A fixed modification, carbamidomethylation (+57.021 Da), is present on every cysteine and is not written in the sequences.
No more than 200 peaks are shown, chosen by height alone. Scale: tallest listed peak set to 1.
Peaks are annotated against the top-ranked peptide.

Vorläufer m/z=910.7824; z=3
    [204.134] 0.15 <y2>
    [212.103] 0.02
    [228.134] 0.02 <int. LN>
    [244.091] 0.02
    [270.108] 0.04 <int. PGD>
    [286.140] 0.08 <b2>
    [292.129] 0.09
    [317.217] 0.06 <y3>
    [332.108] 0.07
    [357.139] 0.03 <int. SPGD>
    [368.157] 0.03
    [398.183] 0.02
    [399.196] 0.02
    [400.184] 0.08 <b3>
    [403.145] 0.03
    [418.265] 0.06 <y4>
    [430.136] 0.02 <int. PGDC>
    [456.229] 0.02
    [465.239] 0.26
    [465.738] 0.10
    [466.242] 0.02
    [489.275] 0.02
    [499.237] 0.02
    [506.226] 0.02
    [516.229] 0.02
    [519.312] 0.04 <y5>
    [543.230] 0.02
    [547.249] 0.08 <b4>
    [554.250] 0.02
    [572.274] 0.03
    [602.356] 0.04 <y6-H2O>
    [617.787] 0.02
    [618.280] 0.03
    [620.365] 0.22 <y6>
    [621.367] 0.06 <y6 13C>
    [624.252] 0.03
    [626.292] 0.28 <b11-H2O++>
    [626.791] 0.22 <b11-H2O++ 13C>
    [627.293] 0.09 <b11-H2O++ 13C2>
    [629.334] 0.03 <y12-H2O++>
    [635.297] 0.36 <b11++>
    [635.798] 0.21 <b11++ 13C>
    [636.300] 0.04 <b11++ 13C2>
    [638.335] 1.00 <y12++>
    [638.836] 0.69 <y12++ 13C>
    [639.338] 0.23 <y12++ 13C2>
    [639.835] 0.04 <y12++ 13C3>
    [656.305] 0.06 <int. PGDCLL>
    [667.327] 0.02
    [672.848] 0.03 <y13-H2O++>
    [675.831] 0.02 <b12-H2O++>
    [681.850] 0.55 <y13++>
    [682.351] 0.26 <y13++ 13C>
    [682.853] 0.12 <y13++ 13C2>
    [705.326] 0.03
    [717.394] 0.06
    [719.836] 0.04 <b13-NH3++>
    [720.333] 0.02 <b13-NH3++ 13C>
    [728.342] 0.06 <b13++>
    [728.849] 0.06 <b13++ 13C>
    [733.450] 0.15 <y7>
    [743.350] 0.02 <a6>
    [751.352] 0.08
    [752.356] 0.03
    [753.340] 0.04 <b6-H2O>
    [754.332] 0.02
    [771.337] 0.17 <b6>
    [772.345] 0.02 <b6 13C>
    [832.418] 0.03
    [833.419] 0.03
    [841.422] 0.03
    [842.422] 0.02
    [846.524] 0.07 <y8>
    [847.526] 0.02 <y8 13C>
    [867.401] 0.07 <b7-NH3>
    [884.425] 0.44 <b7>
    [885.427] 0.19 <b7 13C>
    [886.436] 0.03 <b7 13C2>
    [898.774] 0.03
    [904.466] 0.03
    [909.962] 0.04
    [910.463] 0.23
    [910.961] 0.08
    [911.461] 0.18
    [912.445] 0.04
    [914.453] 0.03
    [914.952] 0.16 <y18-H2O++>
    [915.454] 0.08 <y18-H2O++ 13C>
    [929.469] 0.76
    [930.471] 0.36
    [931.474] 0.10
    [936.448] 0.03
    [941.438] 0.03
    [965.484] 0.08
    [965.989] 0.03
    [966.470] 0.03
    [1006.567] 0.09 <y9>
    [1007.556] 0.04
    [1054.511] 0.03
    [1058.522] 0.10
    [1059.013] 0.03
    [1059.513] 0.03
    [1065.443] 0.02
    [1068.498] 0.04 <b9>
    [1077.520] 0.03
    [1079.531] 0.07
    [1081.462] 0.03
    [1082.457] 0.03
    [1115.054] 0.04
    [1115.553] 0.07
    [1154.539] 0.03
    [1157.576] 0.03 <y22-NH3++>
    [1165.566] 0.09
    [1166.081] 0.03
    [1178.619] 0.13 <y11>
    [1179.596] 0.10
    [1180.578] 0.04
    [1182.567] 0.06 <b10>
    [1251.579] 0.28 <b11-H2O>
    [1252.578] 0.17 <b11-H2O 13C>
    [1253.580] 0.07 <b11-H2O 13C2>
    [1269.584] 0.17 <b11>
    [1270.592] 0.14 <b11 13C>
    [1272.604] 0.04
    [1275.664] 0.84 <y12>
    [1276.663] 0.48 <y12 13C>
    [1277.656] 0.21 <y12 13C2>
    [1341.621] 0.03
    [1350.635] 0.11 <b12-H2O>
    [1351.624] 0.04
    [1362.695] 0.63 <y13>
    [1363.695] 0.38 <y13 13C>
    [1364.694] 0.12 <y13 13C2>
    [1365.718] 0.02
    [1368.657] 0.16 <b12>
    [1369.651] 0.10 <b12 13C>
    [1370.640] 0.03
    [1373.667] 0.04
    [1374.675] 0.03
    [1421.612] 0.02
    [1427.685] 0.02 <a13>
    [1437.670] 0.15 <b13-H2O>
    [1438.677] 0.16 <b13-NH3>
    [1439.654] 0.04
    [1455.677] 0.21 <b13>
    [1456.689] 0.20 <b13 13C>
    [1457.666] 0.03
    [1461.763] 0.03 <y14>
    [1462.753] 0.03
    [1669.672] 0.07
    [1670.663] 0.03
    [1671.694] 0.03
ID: [Carbamyl]-ELNFSHLPSNSVSPGDCLLTTTLGK
Confidence: 99%
Formula: C117H188N32O41S
Theoretical neutral mass: 2729.3330 Da
Precursor error: -2.8 ppm
Bonds covered: 19 of 24
From protein: RecQ-like DNA helicase BLM (BLM, P54132)
Species: Homo sapiens
Neutral mass: 2729.325 Da

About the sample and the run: The sample is from Homo sapiens. Experimental condition: strain: U2OS; treatment: untreated; time: 0 h; extract: His10-SUMO-2 conjugate purification (denaturing). Digestion protease: trypsin. The peptide ions were fragmented by HCD.